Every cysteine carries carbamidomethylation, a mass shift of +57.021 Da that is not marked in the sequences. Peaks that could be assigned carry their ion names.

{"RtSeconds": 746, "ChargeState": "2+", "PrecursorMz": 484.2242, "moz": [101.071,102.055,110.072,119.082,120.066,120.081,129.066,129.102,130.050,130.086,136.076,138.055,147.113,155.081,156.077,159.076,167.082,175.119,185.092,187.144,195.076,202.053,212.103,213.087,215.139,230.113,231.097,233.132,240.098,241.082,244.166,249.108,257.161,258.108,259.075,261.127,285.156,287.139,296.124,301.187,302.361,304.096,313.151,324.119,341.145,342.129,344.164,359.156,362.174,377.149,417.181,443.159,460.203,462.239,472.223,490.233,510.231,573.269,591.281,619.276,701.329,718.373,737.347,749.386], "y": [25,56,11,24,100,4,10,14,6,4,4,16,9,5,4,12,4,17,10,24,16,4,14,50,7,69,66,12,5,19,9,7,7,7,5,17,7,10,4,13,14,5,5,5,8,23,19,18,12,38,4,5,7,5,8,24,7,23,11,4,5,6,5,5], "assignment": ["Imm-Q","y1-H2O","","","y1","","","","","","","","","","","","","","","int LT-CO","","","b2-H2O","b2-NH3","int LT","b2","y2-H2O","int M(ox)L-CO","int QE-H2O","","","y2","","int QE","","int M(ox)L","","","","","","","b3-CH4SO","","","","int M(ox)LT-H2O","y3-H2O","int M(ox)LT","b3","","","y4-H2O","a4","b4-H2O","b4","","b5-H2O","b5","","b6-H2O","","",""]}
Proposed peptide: TQM(ox)LTQET
Confidence: 0.99
Modifications: oxidation on M3
Molecular formula: C38H66N10O17S
Precursor error: +1.1 ppm
Order taken from the database: T1-Q2

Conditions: Sample species: Legionella pneumophila. Proteolytic enzyme: trypsin. Peptides were fragmented with HCD and the spectra were recorded on Q Exactive.